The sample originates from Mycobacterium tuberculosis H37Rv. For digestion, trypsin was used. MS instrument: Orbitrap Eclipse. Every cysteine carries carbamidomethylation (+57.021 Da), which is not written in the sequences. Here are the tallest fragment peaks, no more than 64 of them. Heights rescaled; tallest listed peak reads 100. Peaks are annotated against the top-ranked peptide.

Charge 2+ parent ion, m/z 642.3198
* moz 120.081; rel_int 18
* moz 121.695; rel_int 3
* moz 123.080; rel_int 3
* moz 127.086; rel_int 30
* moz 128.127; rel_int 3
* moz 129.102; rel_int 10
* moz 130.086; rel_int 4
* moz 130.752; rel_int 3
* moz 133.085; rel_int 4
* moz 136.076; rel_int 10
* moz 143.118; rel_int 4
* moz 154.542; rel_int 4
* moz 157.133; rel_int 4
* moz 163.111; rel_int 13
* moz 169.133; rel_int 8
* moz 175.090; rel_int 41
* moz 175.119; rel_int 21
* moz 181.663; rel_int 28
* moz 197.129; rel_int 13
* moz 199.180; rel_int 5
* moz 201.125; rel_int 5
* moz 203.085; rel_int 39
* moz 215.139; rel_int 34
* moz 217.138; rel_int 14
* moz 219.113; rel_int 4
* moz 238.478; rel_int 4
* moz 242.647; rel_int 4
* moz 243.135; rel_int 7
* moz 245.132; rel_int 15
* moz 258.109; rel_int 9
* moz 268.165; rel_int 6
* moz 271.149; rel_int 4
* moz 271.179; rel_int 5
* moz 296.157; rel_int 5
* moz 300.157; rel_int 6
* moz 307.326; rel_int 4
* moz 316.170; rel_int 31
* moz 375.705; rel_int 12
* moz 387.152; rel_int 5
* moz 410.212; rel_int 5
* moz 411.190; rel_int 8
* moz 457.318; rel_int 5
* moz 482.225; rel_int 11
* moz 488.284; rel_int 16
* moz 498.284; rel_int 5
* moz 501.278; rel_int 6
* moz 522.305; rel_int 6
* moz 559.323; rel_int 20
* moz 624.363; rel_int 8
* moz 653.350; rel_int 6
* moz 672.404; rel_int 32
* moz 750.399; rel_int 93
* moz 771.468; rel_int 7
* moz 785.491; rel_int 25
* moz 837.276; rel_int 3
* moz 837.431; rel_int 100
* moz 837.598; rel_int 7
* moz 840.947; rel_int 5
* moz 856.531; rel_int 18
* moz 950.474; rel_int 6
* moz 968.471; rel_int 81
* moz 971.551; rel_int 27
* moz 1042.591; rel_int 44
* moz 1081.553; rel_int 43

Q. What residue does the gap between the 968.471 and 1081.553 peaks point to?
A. gap=113.082; residue=leucine or isoleucine (L/I); residue mass=113.084

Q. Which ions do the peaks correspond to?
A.
- 175.119: y1
- 522.305: y4
- 653.350: y5
- 750.399: y6
- 375.705: y6 2+
- 837.431: y7
- 968.471: y8
- 1081.553: y9
- 203.085: b2
- 316.170: b3
- 271.179: y2-NH3
- 410.212: y7-H2O 2+
- 175.090: a2
- 217.138: ML-CO internal
- 245.132: ML internal
- 120.081: F immonium

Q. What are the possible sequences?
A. AMLMSPMSFLR
How sure: 99%
Further peaks fit a co-eluting peptide: EIADALLAALER/2 at m/z 642.86, with b2 243.135, y4 488.284, y5 559.323, y6 672.404, y7 785.491, y8 856.531, y9 971.551, y10 1042.591